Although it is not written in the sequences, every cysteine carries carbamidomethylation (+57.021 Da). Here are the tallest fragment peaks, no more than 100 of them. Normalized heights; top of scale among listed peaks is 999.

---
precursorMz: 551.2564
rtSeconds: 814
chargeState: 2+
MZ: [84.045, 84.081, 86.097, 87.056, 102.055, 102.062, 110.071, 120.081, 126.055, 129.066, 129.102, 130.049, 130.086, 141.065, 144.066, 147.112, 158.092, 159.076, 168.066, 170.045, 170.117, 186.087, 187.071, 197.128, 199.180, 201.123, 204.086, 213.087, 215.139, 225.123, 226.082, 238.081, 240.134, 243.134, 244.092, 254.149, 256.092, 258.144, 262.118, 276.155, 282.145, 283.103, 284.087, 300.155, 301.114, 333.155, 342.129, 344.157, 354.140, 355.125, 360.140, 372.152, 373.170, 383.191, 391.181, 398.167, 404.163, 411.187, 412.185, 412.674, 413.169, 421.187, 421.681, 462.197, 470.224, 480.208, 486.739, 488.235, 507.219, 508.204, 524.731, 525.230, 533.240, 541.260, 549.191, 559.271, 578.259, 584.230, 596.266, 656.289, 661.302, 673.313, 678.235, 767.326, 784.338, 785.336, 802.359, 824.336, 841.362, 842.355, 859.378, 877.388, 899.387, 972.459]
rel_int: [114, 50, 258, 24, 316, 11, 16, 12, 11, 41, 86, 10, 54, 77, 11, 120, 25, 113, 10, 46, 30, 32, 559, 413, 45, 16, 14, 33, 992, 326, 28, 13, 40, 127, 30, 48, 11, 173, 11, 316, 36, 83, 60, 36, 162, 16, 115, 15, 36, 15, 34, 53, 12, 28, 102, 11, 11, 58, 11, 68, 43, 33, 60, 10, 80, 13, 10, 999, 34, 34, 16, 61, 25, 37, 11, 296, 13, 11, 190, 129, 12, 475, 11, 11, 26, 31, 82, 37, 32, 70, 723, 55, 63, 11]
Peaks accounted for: 84.045 -> E-H2O immonium, 84.081 -> K-NH3 immonium, 86.097 -> L/I immonium, 87.056 -> N immonium, 102.055 -> a1, 129.102 -> y1-H2O, 130.086 -> y1-NH3, 147.112 -> y1, 158.092 -> internal-NA-CO, 159.076 -> internal-GE-CO, 186.087 -> internal-NA, 187.071 -> internal-GE, 213.087 -> internal-PD, 215.139 -> a2, 225.123 -> b2-H2O, 226.082 -> internal-EN-H2O, 243.134 -> b2, 244.092 -> internal-EN, 258.144 -> y2-H2O, 276.155 -> y2, 282.145 -> b3-H2O, 283.103 -> internal-GEN-H2O, 300.155 -> b3, 301.114 -> internal-GEN, 342.129 -> internal-PDE, 372.152 -> internal-GENA, 373.170 -> y3-H2O, 391.181 -> y3, 398.167 -> internal-NAPD, 411.187 -> b4-H2O, 412.185 -> internal-ENAP, 413.169 -> internal-APDE, 421.187 -> y8-H2O++, 421.681 -> y8-NH3++, 470.224 -> y4-H2O, 486.739 -> y9++, 488.235 -> y4, 525.230 -> b5-H2O, 541.260 -> y5-H2O, 559.271 -> y5, 596.266 -> b6-H2O, 656.289 -> y6-NH3, 673.313 -> y6, 785.336 -> y7-NH3, 802.359 -> y7, 841.362 -> y8-H2O, 842.355 -> y8-NH3, 859.378 -> y8, 972.459 -> y9
Sequence: ELGENAPDEK (confidence 99%)
Modifications: none
Calculated mass: 1100.4986 Da
Error: -0.3 ppm
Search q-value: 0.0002
Order not shown by the fragments: none

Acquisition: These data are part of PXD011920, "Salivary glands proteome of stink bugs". Recorded for this sample: material: salivary glands (mature females); extract: soluble protein, trypsin digest. Digest: trypsin. Instrument used: Q Exactive Plus.